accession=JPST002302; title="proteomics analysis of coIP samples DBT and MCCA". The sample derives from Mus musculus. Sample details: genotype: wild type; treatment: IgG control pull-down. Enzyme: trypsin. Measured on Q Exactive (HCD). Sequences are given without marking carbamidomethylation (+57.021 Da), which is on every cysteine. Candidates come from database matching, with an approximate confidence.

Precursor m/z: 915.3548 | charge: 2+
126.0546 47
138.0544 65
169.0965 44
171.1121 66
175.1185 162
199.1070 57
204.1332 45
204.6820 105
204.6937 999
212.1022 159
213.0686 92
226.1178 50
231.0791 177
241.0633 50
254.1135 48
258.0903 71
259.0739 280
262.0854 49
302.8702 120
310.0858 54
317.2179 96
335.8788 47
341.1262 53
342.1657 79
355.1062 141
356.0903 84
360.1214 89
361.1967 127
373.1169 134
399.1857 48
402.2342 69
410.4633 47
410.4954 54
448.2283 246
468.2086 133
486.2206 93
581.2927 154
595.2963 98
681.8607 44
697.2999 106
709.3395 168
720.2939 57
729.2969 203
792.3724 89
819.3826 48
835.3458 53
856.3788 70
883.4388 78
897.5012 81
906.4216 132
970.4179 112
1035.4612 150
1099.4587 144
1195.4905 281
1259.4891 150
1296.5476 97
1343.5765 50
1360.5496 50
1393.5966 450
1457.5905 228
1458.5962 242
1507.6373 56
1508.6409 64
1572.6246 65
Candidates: {"CPN(deam)PTCENM(ox)NFSWR": "98%"}
Mods: deamidation on N3 and oxidation on M9
Elemental formula: C75H108N22O26S3
Theoretical neutral mass: 1828.6967 Da
Intensity explained: 50%
Bonds covered: 13 of 13
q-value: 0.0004
Residues whose order the peaks leave open: none
Fragment ions:
* 1393.5966 = y11-CH4SO
* 1195.4905 = y9-CH4SO
* 448.2283 = y3
* 1458.5962 = y11 isotope
* 1457.5905 = y11
* 729.2969 = y11++
* 709.3395 = y5
* 175.1185 = y1
* 1035.4612 = y8-CH4SO
* 1259.4891 = y9
* 1099.4587 = y8
* 355.1062 = b3-H2O
* 373.1169 = b3
* 906.4216 = y7-CH4SO
* 361.1967 = y2
* 970.4179 = y7
* 697.2999 = y11-CH4SO++
* 595.2963 = y4
* 1296.5476 = y10-CH4SO
* 792.3724 = y6-CH4SO
* 356.0903 = b3-NH3
* 258.0903 = b2
* 856.3788 = y6
* 1572.6246 = y12
* 720.2939 = y11-H2O++
* 835.3458 = y13++
* 1360.5496 = y10